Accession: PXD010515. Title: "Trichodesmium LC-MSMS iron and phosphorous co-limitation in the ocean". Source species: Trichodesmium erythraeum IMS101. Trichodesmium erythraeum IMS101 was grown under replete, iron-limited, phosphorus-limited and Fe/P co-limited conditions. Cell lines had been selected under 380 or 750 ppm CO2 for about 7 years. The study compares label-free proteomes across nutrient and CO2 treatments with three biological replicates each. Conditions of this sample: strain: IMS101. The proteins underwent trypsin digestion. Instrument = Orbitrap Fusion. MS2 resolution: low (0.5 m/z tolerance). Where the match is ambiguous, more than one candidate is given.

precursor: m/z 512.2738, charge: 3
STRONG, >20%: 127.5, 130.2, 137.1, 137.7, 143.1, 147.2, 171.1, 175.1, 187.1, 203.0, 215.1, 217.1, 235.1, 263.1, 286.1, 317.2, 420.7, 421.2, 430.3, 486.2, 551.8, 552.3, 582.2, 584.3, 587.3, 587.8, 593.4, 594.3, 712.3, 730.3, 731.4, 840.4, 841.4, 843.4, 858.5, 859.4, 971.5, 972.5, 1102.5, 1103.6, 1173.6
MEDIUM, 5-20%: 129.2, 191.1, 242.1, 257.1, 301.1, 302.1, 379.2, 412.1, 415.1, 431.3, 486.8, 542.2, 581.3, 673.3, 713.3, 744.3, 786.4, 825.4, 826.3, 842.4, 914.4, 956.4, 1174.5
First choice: FDVAMLQHYLGIK - high, 99%
Calculated monoisotopic mass: 1533.8014 Da | Intensity explained: 46% | Backbone bonds with an ion: 10 of 12 | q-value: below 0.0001 | Protein match: 3'-5' exonuclease (Tery_1621, Q115C4) | Position in protein: 86-98 | Neutral mass: 1533.800 Da | Residues the ladder does not order: F1-D2, G11-I12
Annotation:
m/z 147.2: y1+
m/z 235.1: a2+
m/z 242.1: y2-H2O+
m/z 263.1: b2+
m/z 317.2: y3+
m/z 415.1: b4-H2O+
m/z 430.3: y4+
m/z 431.3: y4+ isotope
m/z 486.2: y8++
m/z 551.8: y9++
m/z 587.3: y10++
m/z 593.4: y5+
m/z 594.3: y5+ isotope
m/z 730.3: y6+
m/z 731.4: y6+ isotope
m/z 858.5: y7+
m/z 859.4: y7+ isotope
m/z 971.5: y8+
m/z 972.5: y8+ isotope
m/z 1102.5: y9+
m/z 1103.6: y9+ isotope
m/z 1173.6: y10+
m/z 1174.5: y10+ isotope